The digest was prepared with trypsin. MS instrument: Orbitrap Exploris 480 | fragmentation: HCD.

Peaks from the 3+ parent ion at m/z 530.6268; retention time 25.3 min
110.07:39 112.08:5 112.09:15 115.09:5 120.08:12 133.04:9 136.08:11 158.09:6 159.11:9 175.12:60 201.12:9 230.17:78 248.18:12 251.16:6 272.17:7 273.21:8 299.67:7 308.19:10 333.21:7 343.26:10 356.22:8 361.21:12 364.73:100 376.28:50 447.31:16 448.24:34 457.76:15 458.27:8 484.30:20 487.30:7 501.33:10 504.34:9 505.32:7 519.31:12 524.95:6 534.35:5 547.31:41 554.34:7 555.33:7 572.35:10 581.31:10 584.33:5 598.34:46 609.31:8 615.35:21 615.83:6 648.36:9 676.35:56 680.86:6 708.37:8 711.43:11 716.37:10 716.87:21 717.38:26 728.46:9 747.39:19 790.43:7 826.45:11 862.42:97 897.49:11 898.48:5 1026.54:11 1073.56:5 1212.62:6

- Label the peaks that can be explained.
  y_1+ +R = 175.12 | y_4+ +GLR = 501.33 | y_4++ = 251.16 | y_5++ +N = 308.19 | y_6+ +I = 728.46 | y_6++ = 364.73 | y_8++ +AD = 457.76 | b_1+ +(tmt)-M = 361.21 | b_2+ +S = 448.24 | b_3+ +V = 547.31 | b_4+ +E = 676.35 | b_5+ +A = 747.39 | b_6+ +D = 862.42 | b_11++ = 708.37 | y_1-NH3+ = 158.09 | y_4-NH3+ = 484.30 | y_5-NH3+ = 598.34 | y_5-NH3++ = 299.67 | y_6-NH3+ = 711.43 | y_6-NH3++ = 356.22 | y_7-NH3+ = 826.45 | y_8-NH3+ = 897.49 | y_9-NH3+ = 1026.54 | y_11-NH3+ = 1212.62 | a_1+ = 333.21 | a_3+ = 519.31 | a_4+ = 648.36 | p-NH3+++ = 524.95 | R-NH3 immonium = 112.09 | tag ion = 230.17

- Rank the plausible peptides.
    (tmt)-MSVEADINGLRR: 0.99

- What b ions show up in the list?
  b1, b2, b3, b4, b5, b6 and b11.